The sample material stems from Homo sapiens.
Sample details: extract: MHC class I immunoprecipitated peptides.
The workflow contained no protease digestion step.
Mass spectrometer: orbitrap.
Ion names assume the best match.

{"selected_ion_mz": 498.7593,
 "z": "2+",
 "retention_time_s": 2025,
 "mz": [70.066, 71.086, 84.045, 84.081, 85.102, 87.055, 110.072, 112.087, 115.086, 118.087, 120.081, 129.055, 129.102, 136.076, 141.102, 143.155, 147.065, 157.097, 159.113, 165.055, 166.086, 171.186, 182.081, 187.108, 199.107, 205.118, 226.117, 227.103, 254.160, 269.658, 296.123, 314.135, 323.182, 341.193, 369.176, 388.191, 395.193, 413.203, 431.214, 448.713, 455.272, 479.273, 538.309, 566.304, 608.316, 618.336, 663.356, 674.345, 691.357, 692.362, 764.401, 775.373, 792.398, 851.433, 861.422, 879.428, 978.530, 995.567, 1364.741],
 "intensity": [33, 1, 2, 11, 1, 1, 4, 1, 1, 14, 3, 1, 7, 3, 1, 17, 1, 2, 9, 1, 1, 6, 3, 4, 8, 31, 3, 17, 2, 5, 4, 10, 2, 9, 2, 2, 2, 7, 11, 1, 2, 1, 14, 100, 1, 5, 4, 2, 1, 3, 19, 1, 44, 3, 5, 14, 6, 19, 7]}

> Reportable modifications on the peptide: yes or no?
No, none to report.

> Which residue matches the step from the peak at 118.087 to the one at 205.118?
Gap of 87.031 observed, consistent with residue mass 87.032 for serine (S).

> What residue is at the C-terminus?
V, that is, valine.

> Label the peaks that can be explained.
70.066: imm P
84.045: imm E-18
112.087: imm R-17
118.087: y(1)
157.097: a(2)
187.108: y(2)-18
199.107: int PE-28
205.118: y(2)
226.117: int PQ
227.103: int PE
254.160: int PR
296.123: int PES-18
314.135: int PES
323.182: b(3)-18
341.193: b(3)
388.191: b(7)-17(2+)
413.203: y(4)-18
431.214: y(4)
479.273: int PRPQ
538.309: a(5)
566.304: b(5)
663.356: b(6)
764.401: a(7)
775.373: b(7)-17
792.398: b(7)
851.433: a(8)
861.422: b(8)-18
879.428: b(8)

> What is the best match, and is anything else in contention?
SPRPQPESV
Confidence: 0.99